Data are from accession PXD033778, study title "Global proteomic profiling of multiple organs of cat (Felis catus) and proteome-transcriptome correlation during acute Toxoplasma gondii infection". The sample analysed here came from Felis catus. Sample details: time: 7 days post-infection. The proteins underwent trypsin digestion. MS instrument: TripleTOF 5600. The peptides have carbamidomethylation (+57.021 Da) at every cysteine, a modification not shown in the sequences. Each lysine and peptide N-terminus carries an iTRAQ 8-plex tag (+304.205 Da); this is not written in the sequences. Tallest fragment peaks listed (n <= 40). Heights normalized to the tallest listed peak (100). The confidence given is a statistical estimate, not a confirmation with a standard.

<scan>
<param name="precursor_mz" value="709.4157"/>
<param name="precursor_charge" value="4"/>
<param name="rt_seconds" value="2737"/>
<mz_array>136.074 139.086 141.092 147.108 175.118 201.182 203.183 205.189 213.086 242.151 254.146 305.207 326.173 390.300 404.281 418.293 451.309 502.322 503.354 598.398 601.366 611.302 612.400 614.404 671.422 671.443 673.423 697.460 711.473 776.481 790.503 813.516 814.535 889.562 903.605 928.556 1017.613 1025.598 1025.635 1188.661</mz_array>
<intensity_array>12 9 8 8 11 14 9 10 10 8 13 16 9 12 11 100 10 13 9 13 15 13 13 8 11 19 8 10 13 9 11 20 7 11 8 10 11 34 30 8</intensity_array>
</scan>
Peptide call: LPVGLEDVSKYPDLVAELLR (strong)
Formula: C116[13C]14H216N30[15N]2O37 | Theoretical neutral mass: 2833.6415 Da | Intensity explained: 48% | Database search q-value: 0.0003 | Observed mass: 2833.634 Da | Order not shown by the fragments: P2-G4, L5-K10, L14-V15, A16-L19
Explained peaks:
136.074 imm Y
175.118 y1+
213.086 int. PD
326.173 int. PDL
390.300 a1+
418.293 b1+
601.366 y5+
611.302 int. PVGLED
671.443 b4+
813.516 y7+
928.556 y8+
1025.598 y9+
1188.661 y10+